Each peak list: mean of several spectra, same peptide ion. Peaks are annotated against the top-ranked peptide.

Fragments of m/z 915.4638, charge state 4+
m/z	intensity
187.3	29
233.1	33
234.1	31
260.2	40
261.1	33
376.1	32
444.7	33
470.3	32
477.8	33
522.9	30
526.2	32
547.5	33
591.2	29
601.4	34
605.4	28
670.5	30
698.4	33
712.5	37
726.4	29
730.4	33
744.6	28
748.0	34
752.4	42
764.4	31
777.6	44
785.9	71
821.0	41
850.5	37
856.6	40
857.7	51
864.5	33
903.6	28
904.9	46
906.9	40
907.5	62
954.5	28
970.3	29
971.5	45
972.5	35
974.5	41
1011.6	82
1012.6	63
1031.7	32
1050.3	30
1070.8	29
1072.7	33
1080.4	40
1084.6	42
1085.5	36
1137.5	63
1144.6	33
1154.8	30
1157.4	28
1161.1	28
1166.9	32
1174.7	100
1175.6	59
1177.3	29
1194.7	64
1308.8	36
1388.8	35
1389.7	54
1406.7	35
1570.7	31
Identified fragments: 260.2 y2, 605.4 y6, 752.4 y7, 954.5 y9, 1011.6 y10, 1174.7 y11, 1388.8 y13, 744.6 y14 2+, 971.5 b9, 1084.6 b10, 726.4 b7-H2O, 187.3 a2, 1012.6 y10 M+1, 1085.5 b10 M+1, 1175.6 y11 M+1
Proposed peptide: ITTDNAQINLVTQDVTSEDLVTLYGTTFNSSGLK, good
Formula: C158H256N40O59
Monoisotopic mass: 3657.8261 Da
Backbone bonds with an ion: 10 of 33
Protein match: Lipopolysaccharide export system protein LptC (lptC, P0ADV9)
Location: 129-162
Residues the ladder does not order: I1-N9, V11-L20, T22-L23, N29-G32, L33-K34

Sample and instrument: The sample originates from Escherichia coli. Fragmented by HCD. Expect fragment mass errors of up to 0.5 m/z.